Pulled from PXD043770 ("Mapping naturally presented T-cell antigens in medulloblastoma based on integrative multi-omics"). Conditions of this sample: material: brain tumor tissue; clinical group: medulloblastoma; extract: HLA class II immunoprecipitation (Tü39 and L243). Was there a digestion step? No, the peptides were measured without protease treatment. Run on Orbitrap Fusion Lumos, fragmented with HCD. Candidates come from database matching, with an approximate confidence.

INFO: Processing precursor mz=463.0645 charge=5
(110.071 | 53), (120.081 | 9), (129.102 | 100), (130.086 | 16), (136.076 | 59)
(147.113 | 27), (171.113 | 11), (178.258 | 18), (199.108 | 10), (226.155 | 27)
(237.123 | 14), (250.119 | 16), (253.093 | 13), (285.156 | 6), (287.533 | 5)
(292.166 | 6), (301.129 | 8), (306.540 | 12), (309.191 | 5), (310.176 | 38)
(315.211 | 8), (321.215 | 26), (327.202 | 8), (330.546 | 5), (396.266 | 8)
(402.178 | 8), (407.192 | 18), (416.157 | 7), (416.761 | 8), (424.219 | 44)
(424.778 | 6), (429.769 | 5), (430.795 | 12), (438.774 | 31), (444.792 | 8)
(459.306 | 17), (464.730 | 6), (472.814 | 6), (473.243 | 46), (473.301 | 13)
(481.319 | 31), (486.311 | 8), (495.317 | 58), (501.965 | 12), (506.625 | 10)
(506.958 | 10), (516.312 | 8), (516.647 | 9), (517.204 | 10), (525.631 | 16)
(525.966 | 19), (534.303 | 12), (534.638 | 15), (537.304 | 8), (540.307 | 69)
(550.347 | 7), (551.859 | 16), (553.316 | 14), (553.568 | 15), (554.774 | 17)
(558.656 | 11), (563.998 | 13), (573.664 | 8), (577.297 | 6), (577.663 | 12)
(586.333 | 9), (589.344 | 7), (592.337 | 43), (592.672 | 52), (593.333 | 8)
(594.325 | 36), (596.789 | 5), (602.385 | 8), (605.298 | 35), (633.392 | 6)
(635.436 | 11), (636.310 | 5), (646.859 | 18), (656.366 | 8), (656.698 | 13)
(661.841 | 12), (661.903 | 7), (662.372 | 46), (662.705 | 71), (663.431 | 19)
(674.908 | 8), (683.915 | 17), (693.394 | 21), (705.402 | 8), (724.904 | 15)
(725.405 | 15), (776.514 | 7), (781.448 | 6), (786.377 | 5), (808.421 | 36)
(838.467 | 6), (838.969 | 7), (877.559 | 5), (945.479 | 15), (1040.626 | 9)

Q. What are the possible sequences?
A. TPKPKRPAILTYHDVGLNYK
Certainty: very high, 99%

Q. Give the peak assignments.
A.
H immonium: 110.071
y1-H2O: 129.102
y1-NH3: 130.086
Y immonium: 136.076
y1: 147.113
a2: 171.113
b2: 199.108
int(PK): 226.155
int(HD): 253.093
int(GLN): 285.156
y2-H2O: 292.166
int(YH): 301.129
b3-H2O: 309.191
y2: 310.176
b3: 327.202
b9+++: 330.546
int(TYH): 402.178
y3-NH3: 407.192
int(YHD): 416.157
y3: 424.219
b8-H2O++: 429.769
b8++: 438.774
y8-NH3++: 464.730
y8++: 473.243
b9-H2O++: 486.311
b9++: 495.317
b13+++: 501.965
int(TYHD): 517.204
y4: 537.304
b14+++: 540.307
int(PKRPA): 550.347
b10++: 551.859
y9++: 554.774
y5-NH3: 577.297
b16+++: 592.337
b16+++ isotope: 592.672
y5: 594.325
y10-NH3++: 596.789
b11++: 602.385
y10++: 605.298
y11++: 661.841
y17+++: 662.372
y17+++ isotope: 662.705
int(PKRPAI): 663.431
b12-H2O++: 674.908
b12++: 683.915
y6: 693.394
y7: 808.421
y8: 945.479

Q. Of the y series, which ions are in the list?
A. y1, y2, y3, y4, y5, y6, y7, y8, y9, y10, y11 and y17.

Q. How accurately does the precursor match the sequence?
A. The calculated m/z comes out at 463.0642, for an error of +0.6 ppm.

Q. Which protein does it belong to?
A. Protein NDRG2 (NDRG2, Q9UN36), residues 57 to 76.

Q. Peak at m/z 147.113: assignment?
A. What appears at m/z 147.113 is y1, namely the last residue (K), charge 1+.